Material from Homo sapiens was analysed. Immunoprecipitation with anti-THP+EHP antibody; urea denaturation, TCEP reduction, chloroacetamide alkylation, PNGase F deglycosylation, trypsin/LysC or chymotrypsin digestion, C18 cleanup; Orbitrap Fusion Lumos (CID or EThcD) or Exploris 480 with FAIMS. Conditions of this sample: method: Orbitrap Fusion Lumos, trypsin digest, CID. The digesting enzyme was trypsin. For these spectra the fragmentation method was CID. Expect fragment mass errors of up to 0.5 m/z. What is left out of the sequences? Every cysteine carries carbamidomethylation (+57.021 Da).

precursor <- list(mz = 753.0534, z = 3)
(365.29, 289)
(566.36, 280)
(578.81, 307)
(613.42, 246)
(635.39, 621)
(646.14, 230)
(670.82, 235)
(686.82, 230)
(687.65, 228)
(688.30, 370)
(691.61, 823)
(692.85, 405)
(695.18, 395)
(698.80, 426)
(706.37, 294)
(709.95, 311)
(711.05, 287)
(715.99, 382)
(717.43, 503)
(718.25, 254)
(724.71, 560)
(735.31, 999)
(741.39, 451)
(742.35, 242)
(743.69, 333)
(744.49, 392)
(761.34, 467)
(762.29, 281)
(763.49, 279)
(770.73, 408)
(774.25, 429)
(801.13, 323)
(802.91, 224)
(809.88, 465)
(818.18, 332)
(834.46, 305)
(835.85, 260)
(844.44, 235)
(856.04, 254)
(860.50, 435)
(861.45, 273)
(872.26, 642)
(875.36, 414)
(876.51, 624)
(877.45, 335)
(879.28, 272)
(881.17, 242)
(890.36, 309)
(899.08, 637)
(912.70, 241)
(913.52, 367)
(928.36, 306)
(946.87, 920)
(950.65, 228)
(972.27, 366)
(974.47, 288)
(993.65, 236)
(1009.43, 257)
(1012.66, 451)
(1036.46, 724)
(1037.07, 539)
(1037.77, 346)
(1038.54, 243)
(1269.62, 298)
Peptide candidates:
* AVAN(deam)ETGAFFFLINGPEIMSK - 75%
Ion assignments:
ion	m/z
y3	365.29
b11^2	578.81
b12^2	635.39
y12^2	698.80
y7	761.34
y7+i	762.29
y15^2	835.85
b9-H2O	844.44
y8	875.36
b17^2	890.36
b18^2	946.87
b10	1009.43
b19^2	1012.66
b12	1269.62